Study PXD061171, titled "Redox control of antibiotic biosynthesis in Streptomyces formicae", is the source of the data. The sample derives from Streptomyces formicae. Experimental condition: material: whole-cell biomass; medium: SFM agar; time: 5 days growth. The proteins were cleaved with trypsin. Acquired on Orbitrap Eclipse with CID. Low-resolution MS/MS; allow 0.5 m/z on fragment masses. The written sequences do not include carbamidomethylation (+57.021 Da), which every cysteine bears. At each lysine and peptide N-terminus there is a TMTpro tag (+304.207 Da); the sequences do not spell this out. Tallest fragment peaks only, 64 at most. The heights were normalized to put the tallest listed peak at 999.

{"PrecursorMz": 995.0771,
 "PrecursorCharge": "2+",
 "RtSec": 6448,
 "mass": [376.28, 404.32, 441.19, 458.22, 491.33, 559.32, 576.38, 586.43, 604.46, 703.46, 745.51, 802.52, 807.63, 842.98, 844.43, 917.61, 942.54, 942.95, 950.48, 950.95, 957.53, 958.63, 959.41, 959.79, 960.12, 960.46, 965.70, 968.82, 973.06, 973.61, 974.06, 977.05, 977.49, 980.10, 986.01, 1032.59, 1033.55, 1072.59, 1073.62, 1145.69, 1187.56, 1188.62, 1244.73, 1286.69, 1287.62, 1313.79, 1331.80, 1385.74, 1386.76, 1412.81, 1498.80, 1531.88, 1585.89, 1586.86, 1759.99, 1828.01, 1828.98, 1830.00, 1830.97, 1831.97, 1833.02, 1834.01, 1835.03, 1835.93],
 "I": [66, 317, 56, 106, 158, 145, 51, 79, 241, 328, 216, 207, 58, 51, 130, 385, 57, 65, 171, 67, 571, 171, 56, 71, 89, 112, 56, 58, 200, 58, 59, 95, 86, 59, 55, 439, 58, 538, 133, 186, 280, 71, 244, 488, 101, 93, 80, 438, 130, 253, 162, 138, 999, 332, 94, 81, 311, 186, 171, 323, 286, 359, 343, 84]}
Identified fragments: 458.22 = y3 +PWR, 559.32 = y4 +T, 745.51 = y6 +SV, 844.43 = y7 +V, 957.53 = y8 +I, 1072.59 = y9 +D, 1187.56 = y10 +D, 1286.69 = y11 +V, 1385.74 = y12 +V, 1498.80 = y13 +L, 1585.89 = y14 +S, 404.32 = b1 +V, 491.33 = b2 +S, 604.46 = b3 +L, 703.46 = b4 +V, 802.52 = b5 +V, 917.61 = b6 +D, 1032.59 = b7 +D, 1145.69 = b8 +I, 1244.73 = b9 +V, 1331.80 = b10 +S, 1531.88 = b12 +VT, 441.19 = y3-NH3, 586.43 = b3-H2O, 1313.79 = b10-H2O, 1412.81 = b11-H2O, 376.28 = a1, 576.38 = a3, 986.01 = parent-H2O 2+, 958.63 = y8 iso1, 1033.55 = b7 iso1, 1073.62 = y9 iso1, 1188.62 = y10 iso1, 1287.62 = y11 iso1, 1386.76 = y12 iso1, 1586.86 = y14 iso1
Top hit: VSLVVDDIVSVTPWR
Conf.: 90%
Molecular formula: C85[13C]7H150N20[15N]2O26; Theoretical neutral mass: 1988.1267 Da; Precursor mass error: +6.5 ppm; Protein: Pyridoxamine 5'-phosphate oxidase N-terminal domain-containing protein (KY5_6381c, A0A291QI50)